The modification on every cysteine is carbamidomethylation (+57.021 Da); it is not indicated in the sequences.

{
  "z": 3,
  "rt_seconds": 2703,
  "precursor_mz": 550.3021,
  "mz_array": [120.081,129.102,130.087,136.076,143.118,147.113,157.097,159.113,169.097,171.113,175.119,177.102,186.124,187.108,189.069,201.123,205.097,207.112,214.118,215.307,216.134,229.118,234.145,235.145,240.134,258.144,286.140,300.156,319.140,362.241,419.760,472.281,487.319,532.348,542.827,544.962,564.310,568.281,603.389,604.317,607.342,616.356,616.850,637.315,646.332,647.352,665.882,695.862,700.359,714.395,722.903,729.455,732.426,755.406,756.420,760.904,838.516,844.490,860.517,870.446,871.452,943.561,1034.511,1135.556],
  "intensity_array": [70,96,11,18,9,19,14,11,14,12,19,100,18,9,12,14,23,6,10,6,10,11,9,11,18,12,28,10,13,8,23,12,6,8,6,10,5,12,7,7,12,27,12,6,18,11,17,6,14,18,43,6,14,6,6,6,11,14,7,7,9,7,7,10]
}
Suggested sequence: GFNVEELKEAGISKK [very strong, 98%]
PTMs: none | Precursor mass error: +0.8 ppm | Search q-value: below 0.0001 | Neutral mass: 1647.884 Da
Fragment matches: 120.081 = imm. F, 129.102 = y1-H2O, 130.087 = y1-NH3, 147.113 = y1, 177.102 = a2, 205.097 = b2, 240.134 = internal-GIS-H2O, 258.144 = internal-GIS, 319.140 = b3, 362.241 = y3, 532.348 = y5, 542.827 = y10-H2O(2+), 603.389 = y6, 607.342 = y11-H2O(2+), 616.356 = y11(2+), 665.882 = y12(2+), 714.395 = y13-NH3(2+), 722.903 = y13(2+), 732.426 = y7, 860.517 = y8

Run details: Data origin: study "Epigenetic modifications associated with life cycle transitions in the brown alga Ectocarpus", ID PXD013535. The sample was sourced from Ectocarpus siliculosus. Experimental condition: strain: Ec32; material: histones from isolated nuclei; extract: acid-extracted histones, SDS-PAGE gel band, protease digest. The proteins had been digested by trypsin. Precursors were fragmented using HCD; instrument: Q Exactive HF-X.